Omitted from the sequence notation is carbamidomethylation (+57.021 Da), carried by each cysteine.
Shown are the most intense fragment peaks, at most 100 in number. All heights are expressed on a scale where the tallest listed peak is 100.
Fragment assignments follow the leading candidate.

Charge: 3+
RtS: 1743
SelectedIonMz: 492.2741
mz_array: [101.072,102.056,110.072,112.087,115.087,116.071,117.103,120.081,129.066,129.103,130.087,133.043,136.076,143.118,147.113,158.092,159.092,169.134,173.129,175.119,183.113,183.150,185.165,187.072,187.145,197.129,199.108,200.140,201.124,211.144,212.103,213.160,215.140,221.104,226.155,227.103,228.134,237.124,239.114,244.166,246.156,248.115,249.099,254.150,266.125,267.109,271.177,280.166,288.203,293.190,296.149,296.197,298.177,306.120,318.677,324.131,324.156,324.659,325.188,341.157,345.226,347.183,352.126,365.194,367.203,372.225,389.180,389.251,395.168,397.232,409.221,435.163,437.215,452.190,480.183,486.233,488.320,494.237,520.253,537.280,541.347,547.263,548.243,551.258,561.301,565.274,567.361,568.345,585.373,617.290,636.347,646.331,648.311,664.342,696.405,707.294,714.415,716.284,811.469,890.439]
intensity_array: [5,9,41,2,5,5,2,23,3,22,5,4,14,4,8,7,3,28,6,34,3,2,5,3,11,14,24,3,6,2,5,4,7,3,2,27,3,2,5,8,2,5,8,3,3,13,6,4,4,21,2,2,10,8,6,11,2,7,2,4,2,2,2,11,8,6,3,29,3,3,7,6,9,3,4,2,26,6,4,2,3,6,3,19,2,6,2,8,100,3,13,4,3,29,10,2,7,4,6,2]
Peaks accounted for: 101.072 immonium Q | 102.056 immonium E | 110.072 immonium H | 112.087 immonium R-17 | 158.092 y1-17 | 169.134 PV-28 internal | 173.129 VT-28 internal | 175.119 y1 | 183.113 VT-18 internal | 183.150 LP-28 internal | 187.072 EG internal | 187.145 TL-28 internal | 197.129 PV internal | 199.108 PE-28 internal | 200.140 a2 | 201.124 VT internal | 211.144 LP internal | 215.140 TL internal | 227.103 PE internal | 228.134 b2 | 239.114 HE-28 internal | 249.099 HE-18 internal | 266.125 QH internal | 267.109 HE internal | 271.177 y2-17 | 280.166 PVT-18 internal | 288.203 y2 | 293.190 y5(2+) | 298.177 PVT internal | 306.120 HEG-18 internal | 324.131 HEG internal | 324.156 PEP internal | 347.183 b3-18 | 365.194 b3 | 372.225 y3-17 | 389.251 y3 | 395.168 QHE internal | 397.232 y7-18(2+) | 437.215 HEGL internal | 452.190 QHEG internal | 488.320 y4 | 494.237 b4 | 551.258 b5 | 567.361 y5-18 | 568.345 y5-17 | 585.373 y5 | 636.347 a6 | 646.331 b6-18 | 664.342 b6 | 696.405 y6-18 | 714.415 y6 | 811.469 y7 | 890.439 b8
Leading candidate: VQHEGLPEPVTLR
Match probability: 0.99
Lower-ranked matches: nothing close
Molecular formula: C65H107N19O20 | Bond coverage: 11 of 12 | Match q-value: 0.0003 | Residues whose order the peaks leave open: V1-Q2

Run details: The sample originates from Equus caballus. Conditions of this sample: material: synovial fluid; extract: native (no depletion). Digestion enzyme: trypsin. Spectra were acquired on Q Exactive.